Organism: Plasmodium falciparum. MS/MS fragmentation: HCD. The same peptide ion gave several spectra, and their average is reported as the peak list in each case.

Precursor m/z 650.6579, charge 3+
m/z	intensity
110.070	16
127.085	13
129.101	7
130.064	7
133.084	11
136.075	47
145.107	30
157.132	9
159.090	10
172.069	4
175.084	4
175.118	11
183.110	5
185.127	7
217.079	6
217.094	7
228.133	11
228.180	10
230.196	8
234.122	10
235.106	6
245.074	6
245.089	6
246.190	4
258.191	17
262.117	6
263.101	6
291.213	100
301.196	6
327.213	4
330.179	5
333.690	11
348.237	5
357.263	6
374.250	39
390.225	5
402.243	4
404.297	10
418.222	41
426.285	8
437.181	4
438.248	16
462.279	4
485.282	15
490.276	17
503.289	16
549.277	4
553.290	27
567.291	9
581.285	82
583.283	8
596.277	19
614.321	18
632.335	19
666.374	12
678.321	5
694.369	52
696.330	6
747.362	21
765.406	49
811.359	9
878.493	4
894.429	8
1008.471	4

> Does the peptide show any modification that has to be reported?
Yes, specifically an iTRAQ 4-plex tag on the N-terminus, carbamidomethylation on C2, oxidation on M12 and an iTRAQ 4-plex tag on K13.

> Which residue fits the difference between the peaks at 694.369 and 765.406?
They sit 71.037 apart, and that matches alanine (A) (residue mass 71.037).

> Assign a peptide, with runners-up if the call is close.
[+144.1021]-LC[+57.0215]YIALNFDEEM[+15.9949]K[+144.1021] (99%)

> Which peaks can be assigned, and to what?
291.21 [y1 +K[+144.1021]] | 438.25 [y2 +M[+15.9949]] | 567.29 [y3 +E] | 696.33 [y4 +E] | 811.36 [y5 +D] | 258.19 [b1 +[+144.1021]-L] | 418.22 [b2 +C[+57.0215]] | 581.29 [b3 +Y] | 694.37 [b4 +I] | 765.41 [b5 +A] | 878.49 [b6 +L] | 374.25 [y2-CH4SO] | 503.29 [y3-CH4SO] | 549.28 [y3-H2O] | 632.34 [y4-CH4SO] | 678.32 [y4-H2O] | 747.36 [y5-CH4SO] | 894.43 [y6-CH4SO] | 1008.47 [y7-CH4SO] | 230.20 [a1] | 390.23 [a2] | 553.29 [a3] | 666.37 [a4] | 157.13 [int(IA-CO)] | 185.13 [int(IA)] | 217.08 [int(DE-CO)] | 228.13 [int(LN)] | 234.12 [int(NF-CO)] | 235.11 [int(FD-CO)] | 245.07 [int(DE)] | 262.12 [int(NF)] | 263.10 [int(FD)] | 437.18 [int(C[+57.0215]YI)] | 136.08 [Imm-Y] | 145.11 [whole tag]

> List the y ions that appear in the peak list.
y1, y2, y3, y4 and y5.

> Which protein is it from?
Actin-1 (ACT1, Q8I4X0), residues 217 to 229.

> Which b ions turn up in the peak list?
b1, b2, b3, b4, b5 and b6.

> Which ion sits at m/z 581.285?
You are looking at b3 at m/z 581.285, which corresponds to the first 3 residues (LCY), charge 1+.